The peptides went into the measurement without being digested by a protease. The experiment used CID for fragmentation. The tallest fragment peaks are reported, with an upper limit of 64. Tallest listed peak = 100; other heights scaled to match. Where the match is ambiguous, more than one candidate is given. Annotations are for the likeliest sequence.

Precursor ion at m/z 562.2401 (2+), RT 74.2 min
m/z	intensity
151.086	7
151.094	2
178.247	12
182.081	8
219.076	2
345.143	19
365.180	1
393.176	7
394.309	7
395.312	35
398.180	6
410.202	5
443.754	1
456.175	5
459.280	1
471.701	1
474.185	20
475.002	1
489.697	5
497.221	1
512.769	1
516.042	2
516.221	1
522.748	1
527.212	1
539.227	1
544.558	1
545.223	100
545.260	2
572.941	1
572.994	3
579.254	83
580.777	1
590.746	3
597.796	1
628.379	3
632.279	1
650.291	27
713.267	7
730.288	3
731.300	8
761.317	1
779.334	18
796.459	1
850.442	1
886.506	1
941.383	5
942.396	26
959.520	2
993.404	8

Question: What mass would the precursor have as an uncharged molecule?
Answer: Evaluating 2 × (m/z − 1.00728) gives 1122.466 Da.

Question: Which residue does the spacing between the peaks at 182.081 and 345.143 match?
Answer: gap=163.062; residue=tyrosine (Y); residue mass=163.063

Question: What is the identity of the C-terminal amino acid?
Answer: It is tyrosine (Y).

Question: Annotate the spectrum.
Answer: 182.081: y1+ +Y, 345.143: y2+ +Y, 474.185: y3+ +E, 545.223: y4+ +A, 731.300: y5+ +W, 393.176: b4+, 579.254: b5+ +W, 650.291: b6+ +A, 779.334: b7+ +E, 942.396: b8+ +Y, 456.175: y3-H2O+, 527.212: y4-H2O+, 632.279: b6-H2O+, 761.317: b7-H2O+, 365.180: a4+

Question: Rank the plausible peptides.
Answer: YSAAWAEYY
P(correct): 0.99